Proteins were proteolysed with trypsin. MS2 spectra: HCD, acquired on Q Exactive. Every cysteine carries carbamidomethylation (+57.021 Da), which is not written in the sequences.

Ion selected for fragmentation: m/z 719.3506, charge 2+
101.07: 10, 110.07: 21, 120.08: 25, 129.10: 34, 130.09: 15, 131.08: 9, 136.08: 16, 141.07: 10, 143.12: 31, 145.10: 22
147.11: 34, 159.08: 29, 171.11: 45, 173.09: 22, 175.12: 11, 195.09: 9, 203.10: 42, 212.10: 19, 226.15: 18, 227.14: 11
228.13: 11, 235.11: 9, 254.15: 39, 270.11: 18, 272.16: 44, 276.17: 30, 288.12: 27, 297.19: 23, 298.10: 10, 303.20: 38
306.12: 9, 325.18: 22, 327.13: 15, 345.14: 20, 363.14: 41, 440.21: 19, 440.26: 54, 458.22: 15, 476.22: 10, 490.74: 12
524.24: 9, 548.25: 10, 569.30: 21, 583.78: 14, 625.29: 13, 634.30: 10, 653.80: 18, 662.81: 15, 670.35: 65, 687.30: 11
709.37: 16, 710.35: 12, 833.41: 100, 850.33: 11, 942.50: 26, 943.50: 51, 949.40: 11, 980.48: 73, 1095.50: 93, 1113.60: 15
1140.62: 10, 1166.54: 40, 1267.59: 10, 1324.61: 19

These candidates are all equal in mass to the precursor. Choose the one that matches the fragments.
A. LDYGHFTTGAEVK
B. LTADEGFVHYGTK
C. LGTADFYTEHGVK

C, i.e. LGTADFYTEHGVK.

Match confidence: near certain, 99%
Assigned peaks: 110.07 imm(H); 120.08 imm(F); 129.10 y1-18; 130.09 y1-17; 131.08 internal-GT-28; 136.08 imm(Y); 141.07 internal-GT-18; 143.12 a2; 145.10 internal-TA-28; 147.11 y1; 159.08 internal-GT; 171.11 b2; 173.09 internal-TA; 195.09 internal-HG; 254.15 b3-18; 270.11 internal-TAD-18; 272.16 b3; 288.12 internal-TAD; 303.20 y3; 325.18 b4-18; 345.14 internal-GTAD; 440.21 b5-18; 440.26 y4; 458.22 b5; 490.74 y8^2+; 548.25 y9^2+; 569.30 y5; 583.78 y10^2+; 625.29 y11-18^2+; 634.30 y11^2+; 653.80 y12-18^2+; 662.81 y12^2+; 670.35 y6; 833.41 y7; 980.48 y8; 1095.50 y9; 1166.54 y10; 1267.59 y11; 1324.61 y12